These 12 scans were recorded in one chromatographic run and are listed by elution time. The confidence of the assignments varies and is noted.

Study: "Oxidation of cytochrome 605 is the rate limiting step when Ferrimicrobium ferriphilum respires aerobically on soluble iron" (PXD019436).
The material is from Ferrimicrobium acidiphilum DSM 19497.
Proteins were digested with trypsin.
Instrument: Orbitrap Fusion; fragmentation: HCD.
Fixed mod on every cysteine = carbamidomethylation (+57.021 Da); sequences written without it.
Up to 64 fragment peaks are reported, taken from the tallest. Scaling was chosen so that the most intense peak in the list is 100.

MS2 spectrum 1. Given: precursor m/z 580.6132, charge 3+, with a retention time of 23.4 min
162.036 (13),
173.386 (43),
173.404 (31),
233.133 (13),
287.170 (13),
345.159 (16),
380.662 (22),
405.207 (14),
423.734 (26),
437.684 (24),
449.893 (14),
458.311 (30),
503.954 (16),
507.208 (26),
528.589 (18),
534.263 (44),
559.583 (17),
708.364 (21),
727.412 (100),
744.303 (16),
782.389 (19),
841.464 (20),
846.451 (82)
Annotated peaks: no ion series assigned
Possible peptides: no reliable match

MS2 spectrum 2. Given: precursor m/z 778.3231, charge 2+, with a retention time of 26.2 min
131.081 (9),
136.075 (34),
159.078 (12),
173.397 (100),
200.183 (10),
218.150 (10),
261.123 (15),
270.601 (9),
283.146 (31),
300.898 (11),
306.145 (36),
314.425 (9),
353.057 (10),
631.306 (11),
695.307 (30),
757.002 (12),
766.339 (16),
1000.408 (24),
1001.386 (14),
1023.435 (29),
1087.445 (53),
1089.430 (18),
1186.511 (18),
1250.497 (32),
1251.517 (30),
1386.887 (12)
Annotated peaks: no ion series assigned
Possible peptides: unknown

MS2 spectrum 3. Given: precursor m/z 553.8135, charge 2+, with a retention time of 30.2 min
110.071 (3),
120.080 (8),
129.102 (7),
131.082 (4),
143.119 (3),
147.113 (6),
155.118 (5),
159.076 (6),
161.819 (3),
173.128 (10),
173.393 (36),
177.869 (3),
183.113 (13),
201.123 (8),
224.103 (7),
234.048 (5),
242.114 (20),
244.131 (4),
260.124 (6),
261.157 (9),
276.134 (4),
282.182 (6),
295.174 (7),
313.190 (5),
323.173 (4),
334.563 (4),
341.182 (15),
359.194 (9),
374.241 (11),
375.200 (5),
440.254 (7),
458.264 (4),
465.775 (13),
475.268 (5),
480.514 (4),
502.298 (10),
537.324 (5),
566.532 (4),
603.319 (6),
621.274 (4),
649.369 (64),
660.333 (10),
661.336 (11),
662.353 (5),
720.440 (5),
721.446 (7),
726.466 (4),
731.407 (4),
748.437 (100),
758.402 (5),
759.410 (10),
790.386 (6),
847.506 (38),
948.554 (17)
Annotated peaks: no ion series assigned
Possible peptides: not identified

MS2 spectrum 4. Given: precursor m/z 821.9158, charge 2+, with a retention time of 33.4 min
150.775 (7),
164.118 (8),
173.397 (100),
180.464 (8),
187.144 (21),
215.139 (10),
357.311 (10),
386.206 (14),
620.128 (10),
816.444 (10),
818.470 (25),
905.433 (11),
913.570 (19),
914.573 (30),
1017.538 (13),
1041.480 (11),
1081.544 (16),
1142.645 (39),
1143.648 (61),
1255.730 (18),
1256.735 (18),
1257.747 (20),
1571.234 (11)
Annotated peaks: no ion series assigned
Possible peptides: unidentified

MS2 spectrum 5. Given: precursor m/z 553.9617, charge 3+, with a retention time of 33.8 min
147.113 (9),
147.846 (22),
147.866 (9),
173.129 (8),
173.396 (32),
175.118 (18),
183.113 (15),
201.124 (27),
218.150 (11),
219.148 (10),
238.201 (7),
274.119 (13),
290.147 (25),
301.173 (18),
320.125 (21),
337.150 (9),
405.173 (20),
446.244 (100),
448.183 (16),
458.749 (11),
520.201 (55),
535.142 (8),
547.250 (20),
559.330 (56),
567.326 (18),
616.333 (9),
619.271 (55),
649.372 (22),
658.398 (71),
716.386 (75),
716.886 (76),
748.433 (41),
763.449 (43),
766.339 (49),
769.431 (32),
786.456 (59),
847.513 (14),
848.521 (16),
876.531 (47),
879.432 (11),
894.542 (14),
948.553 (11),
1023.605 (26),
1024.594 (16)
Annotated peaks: no ion series assigned
Possible peptides: no reliable match

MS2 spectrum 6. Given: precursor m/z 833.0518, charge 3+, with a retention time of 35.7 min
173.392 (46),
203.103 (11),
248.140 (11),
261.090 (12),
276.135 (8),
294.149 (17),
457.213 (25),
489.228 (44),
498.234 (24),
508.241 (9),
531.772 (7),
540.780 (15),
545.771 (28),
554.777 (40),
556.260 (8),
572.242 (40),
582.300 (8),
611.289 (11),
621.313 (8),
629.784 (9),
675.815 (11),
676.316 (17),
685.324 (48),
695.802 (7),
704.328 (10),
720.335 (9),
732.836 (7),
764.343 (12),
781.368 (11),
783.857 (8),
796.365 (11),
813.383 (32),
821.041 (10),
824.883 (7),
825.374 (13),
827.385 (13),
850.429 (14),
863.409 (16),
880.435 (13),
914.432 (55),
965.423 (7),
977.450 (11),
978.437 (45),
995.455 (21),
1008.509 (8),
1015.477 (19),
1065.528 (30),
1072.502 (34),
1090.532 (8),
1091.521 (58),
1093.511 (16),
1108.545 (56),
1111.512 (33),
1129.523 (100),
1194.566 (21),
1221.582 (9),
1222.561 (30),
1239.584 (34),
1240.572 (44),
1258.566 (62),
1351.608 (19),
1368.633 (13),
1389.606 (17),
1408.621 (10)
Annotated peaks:
294.149: y(2)+ +M(ox)K
457.213: y(3)+ +Y
572.242: y(4)+ +D
685.324: y(5)+ +L
813.383: y(6)+ +Q
914.432: y(7)+ +T
1015.477: y(8)+ +T
508.241: y(8)++
1072.502: y(9)+ +G
1129.523: y(10)+ +G
1258.566: y(11)+ +E
629.784: y(11)++
1389.606: y(12)+ +M
1111.512: y(20)++
276.135: b(2)+ +QF
781.368: b(7)+
880.435: b(8)+ +V
995.455: b(9)+ +D
498.234: b(9)++
1108.545: b(10)+ +L
554.777: b(10)++
1239.584: b(11)+ +M
1368.633: b(12)+ +E
850.429: y(7)-CH4SO+
1008.509: y(9)-CH4SO+
1065.528: y(10)-CH4SO+
556.260: y(10)-H2O++
1194.566: y(11)-CH4SO+
764.343: b(7)-NH3+
863.409: b(8)-NH3+
977.450: b(9)-H2O+
978.437: b(9)-NH3+
489.228: b(9)-H2O++
1090.532: b(10)-H2O+
1091.521: b(10)-NH3+
545.771: b(10)-H2O++
1221.582: b(11)-H2O+
1222.561: b(11)-NH3+
611.289: b(11)-H2O++
1351.608: b(12)-NH3+
675.815: b(12)-H2O++
1408.621: b(13)-NH3+
704.328: b(13)-H2O++
732.836: b(14)-H2O++
783.857: b(15)-NH3++
248.140: a(2)+
827.385: precursor-NH3+++
203.103: int. TT
261.090: int. ME
676.316: b(12)-H2O++ M+1
Possible peptides:
* QFGPDHVVDLMEGGTTQLDYM(ox)K (99%)
Molecular formula: C108H165N27O37S2
Error: +1.4 ppm

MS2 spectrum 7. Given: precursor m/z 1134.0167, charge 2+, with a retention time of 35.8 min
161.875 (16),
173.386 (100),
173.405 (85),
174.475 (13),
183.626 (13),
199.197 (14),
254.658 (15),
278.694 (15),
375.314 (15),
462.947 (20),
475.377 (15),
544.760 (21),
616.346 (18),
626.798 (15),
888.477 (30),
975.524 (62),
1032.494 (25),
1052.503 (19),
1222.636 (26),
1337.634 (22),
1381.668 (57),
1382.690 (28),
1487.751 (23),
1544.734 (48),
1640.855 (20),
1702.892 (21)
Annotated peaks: no ion series assigned
Possible peptides: no confident match

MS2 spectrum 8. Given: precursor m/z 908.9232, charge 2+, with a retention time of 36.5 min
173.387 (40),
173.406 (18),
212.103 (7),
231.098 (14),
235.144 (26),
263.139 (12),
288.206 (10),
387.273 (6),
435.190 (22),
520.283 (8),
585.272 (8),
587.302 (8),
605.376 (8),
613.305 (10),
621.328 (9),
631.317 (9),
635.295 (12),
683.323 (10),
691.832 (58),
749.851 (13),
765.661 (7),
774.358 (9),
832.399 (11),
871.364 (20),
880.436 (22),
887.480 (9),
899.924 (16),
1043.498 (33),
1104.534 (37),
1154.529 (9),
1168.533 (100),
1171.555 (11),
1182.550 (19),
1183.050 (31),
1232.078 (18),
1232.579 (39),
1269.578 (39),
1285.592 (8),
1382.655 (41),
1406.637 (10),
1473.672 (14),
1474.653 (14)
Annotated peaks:
288.206: y(2)+ +LR
387.273: y(3)+ +V
605.376: y(5)+ +FA
880.436: y(7)+ +CD
1043.498: y(8)+ +Y
1171.555: y(9)+ +Q
1285.592: y(10)+ +N
1382.655: y(11)+ +P
691.832: y(11)++
435.190: b(4)+
1154.529: y(9)-NH3+
683.323: y(11)-NH3++
899.924: precursor-H2O++
Possible peptides:
* YGVDPNQYCDFAVLR (95%)
Molecular formula: C81H117N21O25S
Error: +3.8 ppm

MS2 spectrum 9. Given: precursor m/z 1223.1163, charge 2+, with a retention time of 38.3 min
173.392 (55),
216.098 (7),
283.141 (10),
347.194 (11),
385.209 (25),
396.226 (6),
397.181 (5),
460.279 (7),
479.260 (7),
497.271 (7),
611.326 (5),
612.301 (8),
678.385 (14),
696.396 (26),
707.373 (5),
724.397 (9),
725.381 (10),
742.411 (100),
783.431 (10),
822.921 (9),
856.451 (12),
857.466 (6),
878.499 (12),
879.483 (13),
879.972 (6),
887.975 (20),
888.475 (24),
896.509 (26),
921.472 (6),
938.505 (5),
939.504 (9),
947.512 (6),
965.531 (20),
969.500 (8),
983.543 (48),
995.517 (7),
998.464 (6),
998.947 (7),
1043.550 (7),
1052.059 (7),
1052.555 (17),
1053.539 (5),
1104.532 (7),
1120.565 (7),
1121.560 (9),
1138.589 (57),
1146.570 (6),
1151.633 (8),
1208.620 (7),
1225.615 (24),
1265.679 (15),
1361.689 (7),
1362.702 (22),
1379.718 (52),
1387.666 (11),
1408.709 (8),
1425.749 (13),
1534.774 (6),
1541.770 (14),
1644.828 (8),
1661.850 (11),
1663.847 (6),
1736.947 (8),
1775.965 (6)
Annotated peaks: no ion series assigned
Possible peptides: unidentified

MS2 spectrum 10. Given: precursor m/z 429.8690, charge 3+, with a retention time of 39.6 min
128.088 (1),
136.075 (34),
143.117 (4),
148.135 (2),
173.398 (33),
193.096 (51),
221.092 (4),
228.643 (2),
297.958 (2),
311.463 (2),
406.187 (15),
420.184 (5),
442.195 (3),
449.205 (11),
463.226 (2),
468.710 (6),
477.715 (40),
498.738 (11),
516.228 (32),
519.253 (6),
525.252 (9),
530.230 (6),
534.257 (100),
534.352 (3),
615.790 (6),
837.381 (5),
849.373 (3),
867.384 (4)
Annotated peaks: no ion series assigned
Possible peptides: unassigned

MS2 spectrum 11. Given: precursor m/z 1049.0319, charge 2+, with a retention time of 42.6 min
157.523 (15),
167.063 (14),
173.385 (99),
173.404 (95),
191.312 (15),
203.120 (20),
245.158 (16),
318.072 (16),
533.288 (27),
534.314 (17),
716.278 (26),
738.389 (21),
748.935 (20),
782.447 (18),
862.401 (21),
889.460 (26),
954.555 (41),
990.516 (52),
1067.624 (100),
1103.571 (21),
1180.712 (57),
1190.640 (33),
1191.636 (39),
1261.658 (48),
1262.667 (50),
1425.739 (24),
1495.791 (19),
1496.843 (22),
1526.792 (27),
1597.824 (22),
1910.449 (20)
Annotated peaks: no ion series assigned
Possible peptides: unidentified

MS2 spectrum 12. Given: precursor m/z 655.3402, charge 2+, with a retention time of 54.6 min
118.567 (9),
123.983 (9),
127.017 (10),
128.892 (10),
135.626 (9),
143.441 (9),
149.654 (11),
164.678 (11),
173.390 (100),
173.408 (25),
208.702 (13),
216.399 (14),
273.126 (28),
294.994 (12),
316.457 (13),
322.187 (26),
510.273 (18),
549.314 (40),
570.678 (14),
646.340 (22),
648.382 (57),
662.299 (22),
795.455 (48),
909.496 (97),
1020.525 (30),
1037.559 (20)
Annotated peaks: no ion series assigned
Possible peptides: unknown